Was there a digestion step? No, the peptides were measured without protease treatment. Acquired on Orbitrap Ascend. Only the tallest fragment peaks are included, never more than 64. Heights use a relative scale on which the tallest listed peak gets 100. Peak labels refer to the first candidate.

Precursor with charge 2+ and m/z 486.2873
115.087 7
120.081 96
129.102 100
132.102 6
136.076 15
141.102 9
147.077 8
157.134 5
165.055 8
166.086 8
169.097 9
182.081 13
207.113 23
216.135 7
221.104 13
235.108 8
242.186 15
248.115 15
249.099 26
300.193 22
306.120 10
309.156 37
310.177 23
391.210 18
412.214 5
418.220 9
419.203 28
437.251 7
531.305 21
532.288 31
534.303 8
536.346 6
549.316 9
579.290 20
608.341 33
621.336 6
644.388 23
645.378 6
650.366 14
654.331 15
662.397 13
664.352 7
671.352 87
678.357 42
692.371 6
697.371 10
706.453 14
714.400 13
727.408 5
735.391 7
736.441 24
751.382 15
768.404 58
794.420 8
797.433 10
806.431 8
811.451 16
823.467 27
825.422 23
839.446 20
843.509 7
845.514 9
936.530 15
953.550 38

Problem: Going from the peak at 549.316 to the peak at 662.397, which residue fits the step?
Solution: Delta = 113.081; match: leucine or isoleucine (L/I) (residue mass 113.084).

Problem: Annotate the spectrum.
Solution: 182.081 -> y1, 310.177 -> y2, 536.346 -> y4, 706.453 -> y6, 843.509 -> y7, 549.316 -> b5, 662.397 -> b6, 248.115 -> b2-H2O, 249.099 -> b2-NH3, 306.120 -> b3-NH3, 418.220 -> b4-H2O, 419.203 -> b4-NH3, 531.305 -> b5-H2O, 532.288 -> b5-NH3, 644.388 -> b6-H2O, 645.378 -> b6-NH3, 136.076 -> immonium Y

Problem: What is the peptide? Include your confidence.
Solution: QHGIILKY - confident, 99%
Likely interfering peptide: FSKPPNPAL (2+, m/z 485.77): 132.102 -> y1, 235.108 -> b2, 300.193 -> y3, 608.341 -> y6, 671.352 -> b6, 736.441 -> y7, 768.404 -> b7, 823.467 -> y8, 839.446 -> b8